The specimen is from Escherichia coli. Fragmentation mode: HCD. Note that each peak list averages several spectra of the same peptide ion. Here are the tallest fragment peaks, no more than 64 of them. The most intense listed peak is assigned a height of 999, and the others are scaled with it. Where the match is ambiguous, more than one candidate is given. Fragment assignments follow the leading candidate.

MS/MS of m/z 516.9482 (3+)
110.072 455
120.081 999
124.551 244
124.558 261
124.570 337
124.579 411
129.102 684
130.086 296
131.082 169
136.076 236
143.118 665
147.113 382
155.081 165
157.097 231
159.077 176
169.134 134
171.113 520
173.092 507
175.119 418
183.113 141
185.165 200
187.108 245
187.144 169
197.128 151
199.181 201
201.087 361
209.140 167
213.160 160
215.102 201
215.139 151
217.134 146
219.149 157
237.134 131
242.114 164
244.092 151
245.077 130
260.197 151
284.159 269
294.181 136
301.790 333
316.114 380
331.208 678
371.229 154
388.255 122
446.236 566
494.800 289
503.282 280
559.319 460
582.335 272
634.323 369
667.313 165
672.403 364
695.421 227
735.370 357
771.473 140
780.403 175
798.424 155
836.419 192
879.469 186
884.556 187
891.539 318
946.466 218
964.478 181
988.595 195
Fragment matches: [(147.113, "y1+"), (260.197, "y2+"), (388.255, "y3+"), (503.282, "y4+"), (634.323, "y5+"), (735.370, "y6+"), (836.419, "y7+"), (964.478, "y9+"), (171.113, "b2+"), (129.102, "y1-H2O+"), (130.086, "y1-NH3+"), (371.229, "y3-NH3+"), (946.466, "y9-H2O+"), (143.118, "a2+")]
Rank 1: VASTLLGATTMDQLK
Certainty: firm, 99%
PTMs: none
Elemental formula: C66H117N17O23S
Share of listed intensity explained: 26%
Source protein: Protein tas (tas, P0A9T4)
Location: 302-316
Order not fixed by the main ion series: V1-A2, S3-L6, G7-A8